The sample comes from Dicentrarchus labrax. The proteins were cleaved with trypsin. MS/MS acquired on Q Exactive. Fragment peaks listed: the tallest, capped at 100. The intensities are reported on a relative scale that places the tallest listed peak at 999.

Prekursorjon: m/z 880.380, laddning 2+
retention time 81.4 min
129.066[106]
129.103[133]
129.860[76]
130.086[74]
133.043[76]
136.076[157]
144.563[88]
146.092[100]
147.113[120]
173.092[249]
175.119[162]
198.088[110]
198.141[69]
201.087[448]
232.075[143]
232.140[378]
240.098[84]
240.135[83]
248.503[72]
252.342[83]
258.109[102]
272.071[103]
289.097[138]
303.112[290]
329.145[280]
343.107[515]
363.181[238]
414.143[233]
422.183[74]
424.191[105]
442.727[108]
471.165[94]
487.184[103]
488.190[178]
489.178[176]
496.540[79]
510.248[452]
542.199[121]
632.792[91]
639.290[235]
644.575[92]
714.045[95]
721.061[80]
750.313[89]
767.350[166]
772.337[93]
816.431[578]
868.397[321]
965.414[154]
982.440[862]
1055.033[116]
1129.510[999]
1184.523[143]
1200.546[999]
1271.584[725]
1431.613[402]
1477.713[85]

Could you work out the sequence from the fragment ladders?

Charge 2+ and m/z 880.380 put the neutral mass of the precursor at 1758.745 Da.

From the C-terminus, the y series, with water plus one proton (19.018) as its origin:
y1 175.119: +156.101 = R
y2 232.140: +57.021 = G
y3 363.181: +131.041 = M
y4 510.248: +147.067 = F
y5 639.290: +129.042 = E
y6 767.350: +128.060 = Q
y7 868.397: +101.047 = T
y8 982.440: +114.043 = N
y9 1129.510: +147.070 = F
y10 1200.546: +71.036 = A
y11 1271.584: +71.038 = A
y12 1431.613: +160.029 = C(+57.02)
Interval from the last y ion to the full peptide (MH+): 328.14 = a stretch of undetermined residues

b ladder, read from the N-terminal end, beginning with a proton (1.007):
b2 201.087: +200.080 = a gap, perhaps A + E
b3 329.145: +128.058 = Q
b4 489.178: +160.033 = C(+57.02)

So far the sequence reads [200.080]QC[Carbamidomethyl]AAFNTQEFMGR, with masses in place of the unread parts.

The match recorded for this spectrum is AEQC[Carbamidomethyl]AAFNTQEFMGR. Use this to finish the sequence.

- AE: calculated 200.080, observed 200.080
Its calculated mass is 1758.745 Da, and the precursor gives 1758.745.

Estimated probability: 99%
Annotation: 133.043 imm. C(cam) | 173.092 a2+ | 175.119 y1+ | 201.087 b2+ | 232.075 int C[Carbamidomethyl]A | 232.140 y2+ | 240.098 int EQ-H2O | 258.109 int EQ | 289.097 int QC[Carbamidomethyl] | 303.112 int C[Carbamidomethyl]AA | 329.145 b3+ | 363.181 y3+ | 471.165 b4-H2O+ | 489.178 b4+ | 510.248 y4+ | 542.199 b5-H2O+ | 639.290 y5+ | 767.350 y6+ | 868.397 y7+ | 965.414 y8-NH3+ | 982.440 y8+ | 1129.510 y9+ | 1200.546 y10+ | 1271.584 y11+ | 1431.613 y12+